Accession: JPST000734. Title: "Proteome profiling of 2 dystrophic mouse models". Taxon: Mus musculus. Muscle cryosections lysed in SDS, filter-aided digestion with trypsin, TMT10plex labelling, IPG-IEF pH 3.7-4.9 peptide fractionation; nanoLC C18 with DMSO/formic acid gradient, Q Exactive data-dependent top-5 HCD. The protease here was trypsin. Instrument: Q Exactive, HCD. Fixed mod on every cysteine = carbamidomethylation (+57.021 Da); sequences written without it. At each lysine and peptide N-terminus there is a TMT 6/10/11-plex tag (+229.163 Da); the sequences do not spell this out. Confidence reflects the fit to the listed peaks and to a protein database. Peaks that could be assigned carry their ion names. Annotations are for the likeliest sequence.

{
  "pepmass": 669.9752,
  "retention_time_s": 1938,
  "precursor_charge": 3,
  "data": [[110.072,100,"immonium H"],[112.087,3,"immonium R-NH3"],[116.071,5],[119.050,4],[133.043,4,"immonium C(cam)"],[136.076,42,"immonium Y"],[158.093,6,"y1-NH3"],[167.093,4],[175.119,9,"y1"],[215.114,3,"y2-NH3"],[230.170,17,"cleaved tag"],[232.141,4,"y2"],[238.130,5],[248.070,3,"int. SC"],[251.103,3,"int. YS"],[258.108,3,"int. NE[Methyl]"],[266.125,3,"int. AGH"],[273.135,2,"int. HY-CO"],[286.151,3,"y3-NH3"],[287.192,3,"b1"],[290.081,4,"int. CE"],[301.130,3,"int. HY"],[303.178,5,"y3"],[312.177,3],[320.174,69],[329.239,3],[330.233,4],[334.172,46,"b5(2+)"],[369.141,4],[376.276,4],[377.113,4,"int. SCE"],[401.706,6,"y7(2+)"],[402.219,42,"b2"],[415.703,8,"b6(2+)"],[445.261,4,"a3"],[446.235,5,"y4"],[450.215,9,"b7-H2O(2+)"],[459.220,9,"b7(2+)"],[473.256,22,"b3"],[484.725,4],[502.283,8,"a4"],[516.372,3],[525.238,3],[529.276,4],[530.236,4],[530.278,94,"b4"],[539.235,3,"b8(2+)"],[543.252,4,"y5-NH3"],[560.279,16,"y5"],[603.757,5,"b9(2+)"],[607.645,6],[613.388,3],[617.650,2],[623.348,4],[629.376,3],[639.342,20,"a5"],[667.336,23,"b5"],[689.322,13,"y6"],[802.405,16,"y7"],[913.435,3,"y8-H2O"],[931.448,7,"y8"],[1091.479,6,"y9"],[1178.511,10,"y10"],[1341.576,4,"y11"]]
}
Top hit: GDAGHYSCEIENE[Methyl]AGR - 90%
Formula: C79[13C]4H127N24[15N]O31S; Calculated monoisotopic mass: 2006.8955 Da; Precursor error: +4.1 ppm; Intensity explained: 81%; Cleavages seen: 15 of 15; Protein: Titin (Ttn, A2ASS6); Species: Mus musculus